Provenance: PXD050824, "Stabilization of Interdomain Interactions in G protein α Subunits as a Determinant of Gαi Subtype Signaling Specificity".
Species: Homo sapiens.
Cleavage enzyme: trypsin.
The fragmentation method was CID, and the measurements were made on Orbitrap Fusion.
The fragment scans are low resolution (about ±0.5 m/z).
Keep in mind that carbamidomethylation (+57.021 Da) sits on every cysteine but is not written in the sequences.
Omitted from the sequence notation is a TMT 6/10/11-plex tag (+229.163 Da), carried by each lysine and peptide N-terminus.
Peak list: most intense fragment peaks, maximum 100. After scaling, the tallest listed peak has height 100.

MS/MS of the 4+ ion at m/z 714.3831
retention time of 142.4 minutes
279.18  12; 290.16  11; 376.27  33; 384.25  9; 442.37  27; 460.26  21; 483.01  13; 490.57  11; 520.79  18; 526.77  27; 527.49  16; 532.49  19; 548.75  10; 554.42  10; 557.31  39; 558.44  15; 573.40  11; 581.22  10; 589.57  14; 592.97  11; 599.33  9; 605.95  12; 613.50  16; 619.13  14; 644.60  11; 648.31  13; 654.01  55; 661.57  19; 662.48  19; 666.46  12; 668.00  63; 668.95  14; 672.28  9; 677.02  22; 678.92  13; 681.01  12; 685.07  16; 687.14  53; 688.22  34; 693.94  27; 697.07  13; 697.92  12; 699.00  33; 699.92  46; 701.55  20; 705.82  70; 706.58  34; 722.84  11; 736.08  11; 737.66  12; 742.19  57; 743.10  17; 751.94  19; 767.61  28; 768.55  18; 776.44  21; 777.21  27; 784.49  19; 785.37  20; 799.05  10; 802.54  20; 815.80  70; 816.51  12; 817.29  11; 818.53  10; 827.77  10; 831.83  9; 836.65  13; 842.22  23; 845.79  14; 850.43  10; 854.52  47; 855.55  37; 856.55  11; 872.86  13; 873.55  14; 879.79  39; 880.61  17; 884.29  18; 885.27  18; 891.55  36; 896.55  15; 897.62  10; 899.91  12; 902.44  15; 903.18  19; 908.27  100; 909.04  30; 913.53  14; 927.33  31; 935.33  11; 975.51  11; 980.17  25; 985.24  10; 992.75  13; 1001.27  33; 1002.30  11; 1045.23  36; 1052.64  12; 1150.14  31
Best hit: IVPEGEWGQFMDALREPLPATLR
ID confidence: very strong
Modified residues: only the fixed ones
Theoretical neutral mass: 2853.5050 Da
Precursor mass error: -0.6 ppm
Matched intensity: 28%
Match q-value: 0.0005
Organism: Homo sapiens
Precursor neutral mass: 2853.503 Da
Residues the ladder does not order: I1-V2, P3-E6, M11-D12, A13-L14, P17-L18, A20-R23
Explained peaks: 460.26 y4, 557.31 y5, 767.61 y7, 896.55 y8, 1052.64 y9, 619.13 y11^2, 742.19 y13^2, 815.80 y14^2, 879.79 y15^2, 908.27 y16^2, 1001.27 y17^2, 668.00 y17^3, 442.37 b2, 854.52 b6, 980.17 b15^2, 558.44 y5 isotope, 897.62 y8 isotope